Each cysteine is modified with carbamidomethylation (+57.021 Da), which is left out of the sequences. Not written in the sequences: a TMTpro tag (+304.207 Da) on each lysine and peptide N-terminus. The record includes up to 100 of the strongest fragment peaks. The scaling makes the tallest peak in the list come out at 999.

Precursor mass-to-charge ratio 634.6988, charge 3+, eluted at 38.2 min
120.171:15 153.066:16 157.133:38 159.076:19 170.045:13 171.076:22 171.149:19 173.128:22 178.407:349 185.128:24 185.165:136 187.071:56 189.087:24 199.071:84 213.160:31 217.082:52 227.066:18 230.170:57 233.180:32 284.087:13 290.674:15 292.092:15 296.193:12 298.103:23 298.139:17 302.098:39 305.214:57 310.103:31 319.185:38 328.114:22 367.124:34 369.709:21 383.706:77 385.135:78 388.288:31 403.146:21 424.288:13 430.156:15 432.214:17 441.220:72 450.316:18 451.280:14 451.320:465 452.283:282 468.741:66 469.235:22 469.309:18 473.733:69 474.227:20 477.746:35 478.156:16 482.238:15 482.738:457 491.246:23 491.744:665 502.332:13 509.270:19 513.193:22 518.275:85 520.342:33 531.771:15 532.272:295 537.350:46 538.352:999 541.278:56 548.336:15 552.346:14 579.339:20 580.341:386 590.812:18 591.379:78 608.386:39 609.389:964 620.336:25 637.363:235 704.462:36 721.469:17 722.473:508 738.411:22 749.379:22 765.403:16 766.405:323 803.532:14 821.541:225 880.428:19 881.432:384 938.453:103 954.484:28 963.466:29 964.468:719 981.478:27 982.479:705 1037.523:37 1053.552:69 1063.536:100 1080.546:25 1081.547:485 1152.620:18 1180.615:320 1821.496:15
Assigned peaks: 451.320 = y(1); 538.352 = y(2); 609.389 = y(3); 722.473 = y(4); 821.541 = y(5); 452.283 = b(1); 580.341 = b(2); 637.363 = b(3); 766.405 = b(4); 881.432 = b(5); 982.479 = b(6); 1081.547 = b(7); 1180.615 = b(8); 520.342 = y(2)-H2O; 591.379 = y(3)-H2O; 296.193 = y(3)-H2O^2; 704.462 = y(4)-H2O; 803.532 = y(5)-H2O; 502.332 = y(7)-H2O^2; 620.336 = b(3)-NH3; 749.379 = b(4)-NH3; 964.468 = b(6)-H2O; 1063.536 = b(7)-H2O; 424.288 = a(1); 552.346 = a(2); 738.411 = a(4); 954.484 = a(6); 1053.552 = a(7); 1152.620 = a(8); 157.133 = internal-IA-CO; 159.076 = internal-AS; 185.128 = internal-IA; 185.165 = internal-VI-CO; 187.071 = internal-GE; 189.087 = internal-DT-CO; 199.071 = internal-DT-H2O; 213.160 = internal-VI; 217.082 = internal-DT; 284.087 = internal-GED-H2O; 302.098 = internal-GED; 403.146 = internal-GEDT; 430.156 = internal-QGED; 305.214 = whole tag
Proposed peptide: FQGEDTVVIASK
How sure: firm
PTMs: only the fixed ones
Formula: C73[13C]14H142N16[15N]4O26
Calculated monoisotopic mass: 1901.0755 Da
Precursor mass error: -0.5 ppm
Matched intensity: 70%
Backbone bonds with an ion: 11 of 11
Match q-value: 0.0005
Organism: Homo sapiens
Residues the ladder does not order: none

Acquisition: The sample is from Homo sapiens. The peptides come from proteins digested with trypsin. Fragmentation: HCD; instrument: Orbitrap Fusion Lumos.